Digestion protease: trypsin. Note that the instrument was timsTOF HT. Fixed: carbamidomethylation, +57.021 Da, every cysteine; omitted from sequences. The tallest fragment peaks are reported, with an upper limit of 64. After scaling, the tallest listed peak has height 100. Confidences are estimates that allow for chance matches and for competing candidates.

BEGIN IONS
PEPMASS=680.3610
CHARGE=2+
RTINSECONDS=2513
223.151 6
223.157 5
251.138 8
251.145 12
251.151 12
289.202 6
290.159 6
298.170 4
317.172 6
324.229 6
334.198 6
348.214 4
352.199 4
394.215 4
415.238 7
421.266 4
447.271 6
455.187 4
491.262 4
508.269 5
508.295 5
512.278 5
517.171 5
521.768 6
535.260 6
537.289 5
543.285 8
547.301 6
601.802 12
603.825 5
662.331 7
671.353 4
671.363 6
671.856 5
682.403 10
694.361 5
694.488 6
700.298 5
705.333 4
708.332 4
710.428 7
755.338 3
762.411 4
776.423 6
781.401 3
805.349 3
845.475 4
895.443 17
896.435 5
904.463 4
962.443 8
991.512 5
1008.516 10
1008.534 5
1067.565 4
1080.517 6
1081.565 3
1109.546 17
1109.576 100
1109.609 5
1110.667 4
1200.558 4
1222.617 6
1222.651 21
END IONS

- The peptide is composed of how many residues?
  Its length is 11 residues.

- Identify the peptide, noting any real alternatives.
  HITINSWGYIR
Reliability: 0.99
Competing matches: none

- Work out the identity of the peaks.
  223.16	a2+
251.15	b2+
352.20	b3+
447.27	b4-H2O+
491.26	y4-NH3+
671.35	parent-H2O++
671.86	parent-NH3++
694.36	y5+
781.40	y6+
895.44	y7+
1008.53	y8+
1109.58	y9+
1222.65	y10+

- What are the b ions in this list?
  b2 and b3.

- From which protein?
  Ribophorin 1 superfamily protein (NEF87_004444, A0ABY6HXA6), residues 249 to 259.

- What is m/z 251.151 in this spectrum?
  m/z 251.151 = b2+; the first 2 residues (HI), charge 1+.